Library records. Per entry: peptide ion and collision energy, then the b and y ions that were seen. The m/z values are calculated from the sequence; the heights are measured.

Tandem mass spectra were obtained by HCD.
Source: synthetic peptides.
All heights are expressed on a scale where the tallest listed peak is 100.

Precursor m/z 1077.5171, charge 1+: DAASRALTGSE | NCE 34
187.071 4 b2
235.092 2 y2
258.108 9 b3
292.114 1 y3
345.140 5 b4
393.162 4 y4
501.242 22 b5
506.246 4 y5
572.279 6 b6
577.283 3 y6
685.363 5 b7
733.384 3 y7
786.410 3 b8
820.416 3 y8
843.432 3 b9
891.453 4 y9
930.464 9 b10
962.490 100 y10

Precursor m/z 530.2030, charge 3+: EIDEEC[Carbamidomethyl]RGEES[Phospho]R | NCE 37
175.119 82 y1
243.134 10 b2
342.117 8 y2
616.246 100 b5

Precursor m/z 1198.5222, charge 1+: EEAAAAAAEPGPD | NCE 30
231.098 31 y2
259.092 3 b2
288.119 31 y3
330.130 12 b3
385.172 100 y4
401.167 10 b4
472.204 22 b5
514.214 6 y5
543.241 26 b6
614.278 33 b7
685.315 18 b8
814.358 4 b9

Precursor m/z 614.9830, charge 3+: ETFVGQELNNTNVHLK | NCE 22
147.113 1 y1
231.098 5 b2
260.197 1 y2
378.166 3 b3
397.256 2 y3
470.254 2 y8^2+
477.234 2 b4
526.796 3 y9^2+
591.317 7 y10^2+
610.367 1 y5
655.347 6 y11^2+
683.857 100 y12^2+
711.415 1 y6
733.392 20 y13^2+
806.926 16 y14^2+
825.458 1 y7
939.501 3 y8

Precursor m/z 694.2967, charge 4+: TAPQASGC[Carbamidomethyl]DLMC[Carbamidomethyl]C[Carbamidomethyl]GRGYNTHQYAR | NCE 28
173.092 17 b2
175.119 9 y1
270.145 6 b3
337.672 12 y5^2+
409.219 10 y3
445.217 6 y7^2+
537.278 31 y4
591.917 7 y14^3+
629.612 24 y15^3+
633.310 6 y10^2+
661.821 13 y11^2+
667.954 10 y16^3+
674.337 13 y5
721.298 19 y17^3+
740.305 43 y18^3+
741.836 23 y12^2+
769.315 54 y19^3+
792.995 100 y20^3+
821.852 78 y13^2+
835.681 10 y21^3+
868.032 52 y22^3+
887.372 70 y14^2+
943.914 30 y15^2+
1001.436 44 b10
1081.443 12 y17^2+
1109.953 17 y18^2+
1153.469 19 y19^2+
1188.988 14 y20^2+

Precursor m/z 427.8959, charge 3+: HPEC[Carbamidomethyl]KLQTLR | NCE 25
175.119 4 y1
235.119 8 b2
288.203 2 y2
315.700 3 y5^2+
326.647 2 b5^2+
364.162 2 b3
383.189 5 b6^2+
389.251 11 y3
459.763 11 y7^2+
517.309 21 y4
524.192 4 b4
524.284 7 y8^2+
572.811 100 y9^2+
630.393 10 y5
652.287 3 b5
758.488 2 y6
918.519 4 y7
1047.562 1 y8

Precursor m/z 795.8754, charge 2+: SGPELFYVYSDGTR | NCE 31
175.119 6 y1
242.114 9 b3
333.188 42 y3
371.156 24 b4
448.215 6 y4
484.240 15 b5
535.247 15 y5
631.309 6 b6
698.310 44 y6
723.849 6 y12^2+
794.372 4 b7
797.379 44 y7
893.440 2 b8
960.442 95 y8
1107.510 100 y9
1220.595 27 y10
1349.637 7 y11

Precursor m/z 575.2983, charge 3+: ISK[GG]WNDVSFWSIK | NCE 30
147.113 6 y1
201.123 10 b2
260.197 5 y2
340.692 2 y5^2+
347.229 15 y3
372.195 2 b5^2+
384.208 1 y6^2+
429.709 15 b6^2+
443.261 4 b3
533.308 22 y4
629.341 4 b4
680.377 19 y5
743.383 3 b5
762.386 4 y11^2+
767.409 100 y6
805.902 5 y12^2+
858.410 22 b6
866.477 11 y7
957.479 1 b7
981.504 6 y8
1095.547 4 y9
1281.626 4 y10

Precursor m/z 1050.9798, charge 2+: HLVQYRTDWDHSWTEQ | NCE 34
147.076 20 y1
251.150 83 b2
276.119 6 y2
350.219 22 b3
377.167 7 y3
478.277 11 b4
657.815 36 b10^2+
726.344 39 b11^2+
769.860 58 b12^2+
787.337 9 y6
862.900 10 b13^2+
913.424 7 b14^2+
1013.516 49 b8
1199.596 7 b9
1314.623 100 b10
1451.682 21 b11
1460.619 7 y11
1850.809 14 y14

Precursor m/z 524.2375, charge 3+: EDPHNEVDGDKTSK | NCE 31
147.113 16 y1
232.147 7 y4^2+
245.077 30 b2
318.172 61 y6^2+
335.193 9 y3
375.685 17 y7^2+
425.219 11 y8^2+
463.287 14 y4
546.762 18 y10^2+
578.314 7 y5
615.291 39 y11^2+
635.336 33 y6
663.818 100 y12^2+
722.274 24 b6
750.363 82 y7
849.431 13 y8
978.474 9 y9
1092.517 11 y10

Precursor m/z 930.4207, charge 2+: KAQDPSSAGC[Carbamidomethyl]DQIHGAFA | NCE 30
200.139 7 b2
237.123 4 y2
328.198 15 b3
365.182 2 y4
443.225 100 b4
501.719 1 b10^2+
502.241 49 y5
559.233 3 b11^2+
615.325 5 y6
623.262 6 b12^2+
627.310 5 b6
679.804 3 b13^2+
709.312 10 y14^2+
714.342 6 b7
743.383 7 y7
748.333 34 b14^2+
776.844 38 b15^2+
785.379 10 b8
812.363 55 b16^2+
830.855 3 y16^2+
842.400 3 b9
858.410 4 y8
866.373 3 y17^2+
885.897 27 b17^2+
1002.431 3 b10
1018.441 2 y9
1075.463 12 y10
1117.458 9 b11
1146.500 7 y11
1233.532 6 y12
1245.516 10 b12
1320.564 3 y13
1358.600 19 b13
1417.616 25 y14
1532.643 2 y15

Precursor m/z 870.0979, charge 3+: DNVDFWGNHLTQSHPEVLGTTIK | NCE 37
147.113 22 y1
230.077 100 b2
260.197 10 y2
329.146 15 b3
361.245 9 y3
444.173 17 b4
462.292 5 y4
479.284 3 y9^2+
519.314 15 y5
591.241 5 b5
632.398 14 y6
705.883 2 y13^2+
731.466 8 y7
762.425 1 y14^2+
777.320 3 b6
830.954 4 y15^2+
860.509 3 y8
916.487 3 y17^2+
957.562 38 y9
988.948 2 b17^2+
1009.526 4 y18^2+
1085.443 3 b9
1094.620 4 y10
1140.574 1 y20^2+
1181.652 5 y11
1198.528 3 b10
1309.711 1 y12
1410.759 8 y13
1514.666 1 b13
1523.843 2 y14

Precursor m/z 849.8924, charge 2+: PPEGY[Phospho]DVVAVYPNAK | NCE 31
147.113 7 y1
195.113 2 b2
218.150 11 y2
324.155 8 b3
332.193 7 y3
381.177 2 b4
429.246 100 y4
592.309 42 y5
624.207 11 b5
691.377 9 y6
739.233 19 b6
762.414 17 y7
801.366 26 y14^2+
838.302 19 b7
861.483 8 y8
937.370 25 b8
960.551 5 y9
1008.407 30 b9
1075.578 3 y10
1107.476 41 b10
1270.539 25 b11
1375.629 5 y12
1601.725 1 y14